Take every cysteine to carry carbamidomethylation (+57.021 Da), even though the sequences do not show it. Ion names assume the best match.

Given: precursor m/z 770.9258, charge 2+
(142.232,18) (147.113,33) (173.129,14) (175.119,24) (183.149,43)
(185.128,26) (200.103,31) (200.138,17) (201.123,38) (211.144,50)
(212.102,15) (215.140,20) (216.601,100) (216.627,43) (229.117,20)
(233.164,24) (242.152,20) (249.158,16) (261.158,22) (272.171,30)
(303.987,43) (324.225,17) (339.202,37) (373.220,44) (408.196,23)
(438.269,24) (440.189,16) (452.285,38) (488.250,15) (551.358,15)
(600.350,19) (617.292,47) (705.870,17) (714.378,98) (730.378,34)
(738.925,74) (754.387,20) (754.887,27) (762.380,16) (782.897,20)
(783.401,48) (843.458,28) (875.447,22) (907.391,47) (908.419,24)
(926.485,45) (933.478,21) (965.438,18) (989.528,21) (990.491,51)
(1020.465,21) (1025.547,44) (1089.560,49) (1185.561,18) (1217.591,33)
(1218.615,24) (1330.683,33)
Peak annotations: y1 +R = 175.119; y2 +P = 272.171; y3 +T = 373.220; y4 +D = 488.250; y5 +E = 617.292; y6 +L = 730.378; y7 +L = 843.458; y8 +M(ox) = 990.491; y9 +V = 1089.560; y11 +LQ = 1330.683; y12(2+) +P = 714.378; b2 +LP = 211.144; b3 +L = 324.225; b4 +Q = 452.285; b5 +V = 551.358; y12-NH3(2+) = 705.870; a2 = 183.149; precursor-CH4SO(2+) = 738.925; internal-PLQ = 339.202; internal-PLQV = 438.269
ID: LPLQVM(ox)LLEDTPR, 99%
Modified residues: oxidation on M6; Calculated mass: 1539.8331 Da; Explained intensity: 43%; Protein's organism: Bos taurus; Measured neutral mass: 1539.837 Da

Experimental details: Species: Bos taurus. Sample details: material: testes parenchyma. The proteins were cleaved with trypsin. Instrument used: Q Exactive. Fragmentation used: HCD.